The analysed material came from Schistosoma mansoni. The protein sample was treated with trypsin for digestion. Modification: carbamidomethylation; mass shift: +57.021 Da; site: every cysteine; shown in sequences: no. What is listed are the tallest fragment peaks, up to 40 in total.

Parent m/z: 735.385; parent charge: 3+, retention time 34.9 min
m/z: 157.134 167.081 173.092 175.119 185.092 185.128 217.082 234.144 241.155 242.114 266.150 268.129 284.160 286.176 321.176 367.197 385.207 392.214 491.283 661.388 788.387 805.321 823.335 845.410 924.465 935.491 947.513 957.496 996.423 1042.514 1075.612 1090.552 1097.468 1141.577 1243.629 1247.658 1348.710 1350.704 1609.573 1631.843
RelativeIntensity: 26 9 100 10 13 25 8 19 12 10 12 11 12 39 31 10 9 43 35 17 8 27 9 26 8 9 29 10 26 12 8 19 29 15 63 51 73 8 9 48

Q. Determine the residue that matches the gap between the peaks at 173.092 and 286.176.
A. gap=113.084; residue=leucine or isoleucine (L/I); residue mass=113.084

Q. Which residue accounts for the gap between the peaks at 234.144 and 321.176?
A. Delta = 87.032; match: serine (S) (residue mass 87.032).

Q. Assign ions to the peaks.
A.
- y2, 234.144
- y3, 321.176
- y4, 392.214
- y5, 491.283
- y7, 661.388
- y10, 947.513
- y11, 1075.612
- y13, 1247.658
- y14, 1348.710
- y19²⁺, 924.465
- b2, 173.092
- b3, 286.176
- b10, 957.496
- internal-AI-CO, 157.134
- internal-PS-H2O, 167.081
- internal-PS, 185.092
- internal-AI, 185.128
- internal-SE, 217.082
- internal-PSV-H2O, 266.150
- internal-PSV, 284.160
- internal-PSVT, 385.207

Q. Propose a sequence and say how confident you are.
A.
- TAIASEPSVTGDKNTAAVVASSK - 99%

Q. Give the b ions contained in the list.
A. b2, b3 and b10.

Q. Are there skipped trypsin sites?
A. 1 missed, following K13.

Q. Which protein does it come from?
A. Signal recognition particle subunit SRP68 (G4VPU6), residues 313 to 335.

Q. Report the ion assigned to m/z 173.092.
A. Identity of m/z 173.092: b2 - the first 2 residues (TA), charge 1+.